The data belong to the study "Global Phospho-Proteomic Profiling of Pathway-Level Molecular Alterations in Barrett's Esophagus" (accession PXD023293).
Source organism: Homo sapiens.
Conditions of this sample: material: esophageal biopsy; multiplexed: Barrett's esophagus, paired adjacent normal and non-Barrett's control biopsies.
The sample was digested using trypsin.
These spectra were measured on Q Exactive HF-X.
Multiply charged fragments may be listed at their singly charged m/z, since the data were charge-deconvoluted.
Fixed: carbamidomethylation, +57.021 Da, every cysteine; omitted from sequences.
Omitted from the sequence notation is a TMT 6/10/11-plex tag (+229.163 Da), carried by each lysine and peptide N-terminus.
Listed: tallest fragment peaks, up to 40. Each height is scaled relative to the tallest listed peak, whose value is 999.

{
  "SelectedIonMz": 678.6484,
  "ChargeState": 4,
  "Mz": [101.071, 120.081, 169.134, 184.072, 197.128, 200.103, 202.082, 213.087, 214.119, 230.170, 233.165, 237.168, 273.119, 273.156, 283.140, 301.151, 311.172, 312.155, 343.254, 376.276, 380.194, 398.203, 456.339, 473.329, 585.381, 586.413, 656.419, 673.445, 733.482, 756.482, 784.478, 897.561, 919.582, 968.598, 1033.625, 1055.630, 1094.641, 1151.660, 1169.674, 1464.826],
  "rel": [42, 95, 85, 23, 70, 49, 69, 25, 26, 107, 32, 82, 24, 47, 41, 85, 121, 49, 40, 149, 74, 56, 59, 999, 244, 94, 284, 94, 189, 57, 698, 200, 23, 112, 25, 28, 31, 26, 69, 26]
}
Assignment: LLEAQIASGGVVDPVNSVFLPK (confidence 99%)
Modified residues: only the fixed ones; Molecular formula: C119[13C]8H209N27[15N]2O35; Theoretical neutral mass: 2710.5675 Da; Mass error: -1.1 ppm; Explained intensity: 95%; Bonds covered: 15 of 21; Protein match: Desmoplakin (DSP, P15924); Protein positions: 2124-2145
Ion assignments: 473.329 y2, 784.478 b5, 656.419 b4, 585.381 b3, 897.561 b6, 733.482 y4, 376.276 y1, 311.172 int. PVN, 968.598 b7, 230.170 whole tag, 120.081 F immonium, 586.413 y3, 169.134 int. PV-CO, 301.151 int. VNS, 237.168 y2^2+, 197.128 int. PV, 202.082 int. NS, 1169.674 b10, 456.339 b2, 756.482 a5, 398.203 int. PVNS, 200.103 int. AQ, 312.155 int. VDP, 101.071 Q immonium, 283.140 int. VNS-H2O, 343.254 b1, 1094.641 b9-H2O, 1055.630 b8, 1464.826 b13-H2O, 1151.660 b10-H2O, 214.119 int. VN, 213.087 int. DP, 1033.625 y7, 273.119 int. ASGG, 184.072 int. NS-H2O, 919.582 y6